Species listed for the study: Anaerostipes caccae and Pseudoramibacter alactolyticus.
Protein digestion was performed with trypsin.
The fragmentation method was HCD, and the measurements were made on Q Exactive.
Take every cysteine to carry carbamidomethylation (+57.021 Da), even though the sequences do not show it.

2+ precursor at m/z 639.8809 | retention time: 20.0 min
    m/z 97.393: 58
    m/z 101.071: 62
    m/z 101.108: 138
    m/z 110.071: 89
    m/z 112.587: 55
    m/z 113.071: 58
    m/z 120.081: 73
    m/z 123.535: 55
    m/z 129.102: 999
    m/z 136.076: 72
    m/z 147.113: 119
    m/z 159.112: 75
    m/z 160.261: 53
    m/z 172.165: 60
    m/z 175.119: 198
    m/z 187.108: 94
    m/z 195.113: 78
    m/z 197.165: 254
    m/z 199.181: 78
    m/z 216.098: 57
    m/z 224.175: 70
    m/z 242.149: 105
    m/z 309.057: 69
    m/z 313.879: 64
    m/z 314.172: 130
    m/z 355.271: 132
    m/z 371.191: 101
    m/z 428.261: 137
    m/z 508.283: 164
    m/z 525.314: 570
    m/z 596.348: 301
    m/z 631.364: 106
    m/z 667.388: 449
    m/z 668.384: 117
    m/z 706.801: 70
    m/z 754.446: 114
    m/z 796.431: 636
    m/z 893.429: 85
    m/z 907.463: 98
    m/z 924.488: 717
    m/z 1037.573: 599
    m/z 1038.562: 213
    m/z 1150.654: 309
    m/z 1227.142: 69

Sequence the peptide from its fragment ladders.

The precursor sits at m/z 639.8809 with charge 2+, so the neutral mass is 1277.747 Da.

Stepping through the y ions from the C-terminus, beginning from water plus a proton (19.018):
y1 175.119: +156.101 = R
y? 428.261: +253.142 = possibly P + R (order not shown)
y? 525.314: +97.053 = P
y? 596.348: +71.034 = A
y? 667.388: +71.040 = A
y? 796.431: +129.043 = E
y? 924.488: +128.057 = Q
y? 1037.573: +113.085 = L/I
y? 1150.654: +113.081 = L/I
Intact peptide (MH+) less the final y ion: 128.10 = K

In the b series, reading runs from the N-terminus and begins at a proton (1.007):
b? 355.271: +354.264 = residues left unassigned
b? 754.446: +399.175 = residues left unassigned

Together the steps give KLLQEAAP[gap 253.142]R, with each open stretch written as its mass. Any L could be I.

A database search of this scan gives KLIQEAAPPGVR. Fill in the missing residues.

The gap of 253.142 is PGV, calculated 253.143.
The peptide's calculated mass is 1277.746 Da.

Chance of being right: 99%
Matched peaks: 175.119 = y1, 428.261 = y4, 525.314 = y5, 596.348 = y6, 667.388 = y7, 796.431 = y8, 924.488 = y9, 1037.573 = y10, 1150.654 = y11, 355.271 = b3, 754.446 = b7, 508.283 = y5-NH3, 907.463 = y9-NH3, 224.175 = b2-H2O, 101.108 = a1, 631.364 = precursor-NH3 2+, 195.113 = internal-PP, 242.149 = internal-IQ, 371.191 = internal-IQE, 101.071 = imm. Q